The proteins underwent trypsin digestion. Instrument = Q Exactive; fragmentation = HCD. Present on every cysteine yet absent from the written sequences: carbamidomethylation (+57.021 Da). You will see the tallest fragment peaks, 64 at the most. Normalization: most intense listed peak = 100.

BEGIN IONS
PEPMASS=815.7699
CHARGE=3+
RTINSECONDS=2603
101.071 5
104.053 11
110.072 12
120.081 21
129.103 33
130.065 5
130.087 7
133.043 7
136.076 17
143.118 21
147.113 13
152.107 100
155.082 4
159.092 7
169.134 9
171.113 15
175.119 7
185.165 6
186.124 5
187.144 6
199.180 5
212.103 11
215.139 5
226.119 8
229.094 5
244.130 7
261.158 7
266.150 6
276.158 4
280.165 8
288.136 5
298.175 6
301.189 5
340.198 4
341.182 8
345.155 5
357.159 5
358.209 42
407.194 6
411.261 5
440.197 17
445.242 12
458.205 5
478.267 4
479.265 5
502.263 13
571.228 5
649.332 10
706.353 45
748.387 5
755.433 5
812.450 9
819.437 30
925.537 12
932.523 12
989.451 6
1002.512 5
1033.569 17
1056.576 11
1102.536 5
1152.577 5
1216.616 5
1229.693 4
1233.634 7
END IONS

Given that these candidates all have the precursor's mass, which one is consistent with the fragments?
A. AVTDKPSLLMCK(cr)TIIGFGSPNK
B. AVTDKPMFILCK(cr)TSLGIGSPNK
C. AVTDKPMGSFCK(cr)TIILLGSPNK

The answer is A.

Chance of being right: 99%
Marked peaks:
104.05 → imm(M)
120.08 → imm(F)
129.10 → y1-18
130.09 → y1-17
133.04 → imm(C(cam))
143.12 → a2
147.11 → y1
171.11 → b2
187.14 → int. TI-28
212.10 → int. PN
215.14 → int. TI
244.13 → y2-17
261.16 → y2
280.17 → int. K(cr)T-18
298.18 → int. K(cr)T
340.20 → y3-18
341.18 → y3-17
357.16 → int. CK(cr)
358.21 → y3
411.26 → int. K(cr)TI
440.20 → int. CK(cr)T-18
445.24 → y4
458.21 → int. CK(cr)T
502.26 → y5
649.33 → y6
706.35 → y7
748.39 → b13-18^2+
812.45 → b8
819.44 → y8
925.54 → b9
932.52 → y9
1033.57 → y10
1056.58 → b10
1216.62 → b11
1229.69 → y11